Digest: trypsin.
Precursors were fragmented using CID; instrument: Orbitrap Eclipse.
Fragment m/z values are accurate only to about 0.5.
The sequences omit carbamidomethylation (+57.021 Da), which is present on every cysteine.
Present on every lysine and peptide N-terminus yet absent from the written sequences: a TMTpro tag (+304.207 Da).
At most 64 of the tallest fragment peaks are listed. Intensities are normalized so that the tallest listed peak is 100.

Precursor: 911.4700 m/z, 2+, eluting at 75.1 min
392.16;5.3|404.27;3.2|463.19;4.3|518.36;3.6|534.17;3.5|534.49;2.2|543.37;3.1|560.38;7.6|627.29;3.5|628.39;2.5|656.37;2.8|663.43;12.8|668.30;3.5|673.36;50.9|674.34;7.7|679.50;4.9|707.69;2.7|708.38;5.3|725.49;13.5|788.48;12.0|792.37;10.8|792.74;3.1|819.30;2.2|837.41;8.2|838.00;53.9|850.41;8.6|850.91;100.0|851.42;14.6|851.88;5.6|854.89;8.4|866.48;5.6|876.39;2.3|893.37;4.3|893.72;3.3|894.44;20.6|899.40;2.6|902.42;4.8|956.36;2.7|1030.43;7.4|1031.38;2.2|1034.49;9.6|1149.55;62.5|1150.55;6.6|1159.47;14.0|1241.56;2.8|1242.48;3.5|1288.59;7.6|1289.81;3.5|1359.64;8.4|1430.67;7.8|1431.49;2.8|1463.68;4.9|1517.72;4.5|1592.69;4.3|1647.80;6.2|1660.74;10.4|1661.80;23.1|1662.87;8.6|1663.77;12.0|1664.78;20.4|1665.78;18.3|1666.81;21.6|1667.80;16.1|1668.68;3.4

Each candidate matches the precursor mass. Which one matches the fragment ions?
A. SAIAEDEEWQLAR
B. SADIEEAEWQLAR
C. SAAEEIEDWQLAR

Which one? C, SAAEEIEDWQLAR.

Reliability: 0.99
What each peak is: b8 at 1149.55, y5 at 673.36, y9 at 1159.47, b4 at 663.43, y6 at 788.48, b5 at 792.37, b7 at 1034.49, y11 at 1359.64, y12 at 1430.67, y5 M+1 at 674.34, y10 at 1288.59, y8 at 1030.43, b8 M+1 at 1150.55, b12 at 1647.80, b1 at 392.16, b10 at 1463.68, parent-H2O^2+ at 902.42, b2 at 463.19, b3 at 534.17, y12 M+1 at 1431.49, y5-NH3 at 656.37, y7-H2O at 899.40, y8 M+1 at 1031.38